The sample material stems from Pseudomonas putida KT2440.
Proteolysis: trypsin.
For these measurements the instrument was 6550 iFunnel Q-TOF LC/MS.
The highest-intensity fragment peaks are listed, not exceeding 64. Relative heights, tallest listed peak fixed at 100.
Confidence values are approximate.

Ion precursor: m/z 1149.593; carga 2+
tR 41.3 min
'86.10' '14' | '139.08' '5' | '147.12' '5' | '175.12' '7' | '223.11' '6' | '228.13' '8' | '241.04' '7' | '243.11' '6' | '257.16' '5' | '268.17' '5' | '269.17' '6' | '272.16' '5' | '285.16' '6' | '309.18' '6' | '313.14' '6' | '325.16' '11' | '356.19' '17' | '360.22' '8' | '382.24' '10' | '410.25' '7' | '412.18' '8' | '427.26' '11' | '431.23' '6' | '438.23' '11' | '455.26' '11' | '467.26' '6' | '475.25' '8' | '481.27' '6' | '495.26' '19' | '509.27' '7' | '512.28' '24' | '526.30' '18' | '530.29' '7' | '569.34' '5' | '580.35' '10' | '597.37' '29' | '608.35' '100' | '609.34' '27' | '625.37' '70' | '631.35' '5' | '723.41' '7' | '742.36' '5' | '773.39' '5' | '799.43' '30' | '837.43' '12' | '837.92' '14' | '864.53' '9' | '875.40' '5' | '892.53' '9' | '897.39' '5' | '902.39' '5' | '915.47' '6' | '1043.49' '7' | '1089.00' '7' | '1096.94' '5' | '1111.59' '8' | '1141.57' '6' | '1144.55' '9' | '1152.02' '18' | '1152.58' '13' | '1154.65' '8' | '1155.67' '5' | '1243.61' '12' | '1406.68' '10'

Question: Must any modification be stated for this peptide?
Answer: No, nothing to report.

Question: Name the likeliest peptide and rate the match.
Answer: VAGNIGIPGLYVTEDPGAVDAAAK
Conf.: near certain, 99%
Other possibilities: none found

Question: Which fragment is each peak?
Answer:
immonium L/I: 86.10
y(1): 147.12
b(3): 228.13
GIP internal: 268.17
y(3)-NH3: 272.16
GNI internal: 285.16
AGNI internal: 356.19
y(4): 360.22
a(5): 427.26
PGLY internal: 431.23
b(5)-NH3: 438.23
b(5): 455.26
y(5): 475.25
b(6)-NH3: 495.26
b(6): 512.28
a(7): 597.37
b(7)-NH3: 608.35
b(7): 625.37
y(9): 799.43
y(17)^2: 837.43
a(10): 864.53
b(10): 892.53
y(11): 1043.49
y(12): 1144.55
b(12): 1154.65
y(13): 1243.61
y(14): 1406.68

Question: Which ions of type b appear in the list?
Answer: b3, b5, b6, b7, b10 and b12.

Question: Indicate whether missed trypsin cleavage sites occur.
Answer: None.